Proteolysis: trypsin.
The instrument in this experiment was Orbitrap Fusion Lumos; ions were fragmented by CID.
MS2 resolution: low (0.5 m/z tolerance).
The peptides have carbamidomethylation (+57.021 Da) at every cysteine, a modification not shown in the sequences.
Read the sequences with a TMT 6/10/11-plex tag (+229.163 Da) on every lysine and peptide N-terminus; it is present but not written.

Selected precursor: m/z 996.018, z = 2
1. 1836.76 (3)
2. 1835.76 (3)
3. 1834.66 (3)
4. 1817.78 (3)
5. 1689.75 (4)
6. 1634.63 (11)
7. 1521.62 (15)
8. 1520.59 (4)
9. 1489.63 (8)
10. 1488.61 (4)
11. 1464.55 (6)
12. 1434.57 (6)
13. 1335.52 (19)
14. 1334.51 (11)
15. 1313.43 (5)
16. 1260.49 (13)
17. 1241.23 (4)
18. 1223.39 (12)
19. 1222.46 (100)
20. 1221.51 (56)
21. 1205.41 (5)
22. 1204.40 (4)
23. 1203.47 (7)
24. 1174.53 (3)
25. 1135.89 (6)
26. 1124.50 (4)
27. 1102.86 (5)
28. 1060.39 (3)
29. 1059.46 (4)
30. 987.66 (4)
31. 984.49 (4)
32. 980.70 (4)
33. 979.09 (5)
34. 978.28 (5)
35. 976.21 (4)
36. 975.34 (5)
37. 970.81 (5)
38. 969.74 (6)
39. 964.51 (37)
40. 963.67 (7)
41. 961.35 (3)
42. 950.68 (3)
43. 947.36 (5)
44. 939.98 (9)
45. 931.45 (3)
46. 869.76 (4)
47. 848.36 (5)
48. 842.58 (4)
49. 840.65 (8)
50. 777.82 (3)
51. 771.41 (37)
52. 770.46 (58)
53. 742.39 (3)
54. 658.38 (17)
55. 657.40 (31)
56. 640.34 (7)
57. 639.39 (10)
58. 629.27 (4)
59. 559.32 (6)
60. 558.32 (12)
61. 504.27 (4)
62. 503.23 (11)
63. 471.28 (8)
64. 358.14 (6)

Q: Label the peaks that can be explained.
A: 503.23 -> y4 | 1124.50 -> y9 | 1221.51 -> y10 +P | 1334.51 -> y11 +I | 1520.59 -> y13 +SV | 358.14 -> b1 +Q | 471.28 -> b2 +L | 558.32 -> b3 +S | 657.40 -> b4 +V | 770.46 -> b5 +I | 964.51 -> b7 +PP | 1488.61 -> b11 | 1203.47 -> y10-H2O | 639.39 -> b4-H2O | 742.39 -> a5 | 504.27 -> y4 iso1 | 559.32 -> b3 iso1 | 658.38 -> b4 iso1 | 771.41 -> b5 iso1

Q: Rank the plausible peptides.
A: QLSVIPPMMFDAEQR (confident)

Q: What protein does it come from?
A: Nuclear receptor corepressor 1 (NCOR1, O75376), residues 399 to 413.

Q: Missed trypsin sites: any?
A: Zero.

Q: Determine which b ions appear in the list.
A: b1, b2, b3, b4, b5, b7 and b11.

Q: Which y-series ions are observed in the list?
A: y4, y9, y10, y11 and y13.